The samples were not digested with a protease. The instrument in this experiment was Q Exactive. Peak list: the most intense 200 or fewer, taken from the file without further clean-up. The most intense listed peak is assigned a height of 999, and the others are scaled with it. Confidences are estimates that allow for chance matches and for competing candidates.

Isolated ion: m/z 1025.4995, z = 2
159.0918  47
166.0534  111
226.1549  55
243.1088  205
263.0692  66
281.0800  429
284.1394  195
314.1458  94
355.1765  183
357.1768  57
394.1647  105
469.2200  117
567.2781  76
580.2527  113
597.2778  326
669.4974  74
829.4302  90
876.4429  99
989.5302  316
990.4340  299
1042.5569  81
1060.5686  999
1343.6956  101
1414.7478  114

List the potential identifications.
* KPGTTVEYLAPWANQIDM[Oxidation] (prob. 99%)

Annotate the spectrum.
159.0918	Imm-W
166.0534	y1
226.1549	b2
243.1088	int NQ
263.0692	y2-18
281.0800	y2
284.1394	int PW
314.1458	int ANQ
355.1765	int APW
357.1768	int QID
394.1647	y3
469.2200	int PWAN
597.2778	int PWANQ
876.4429	b8
989.5302	b9
990.4340	y8
1042.5569	b10-18
1060.5686	b10
1343.6956	b12
1414.7478	b13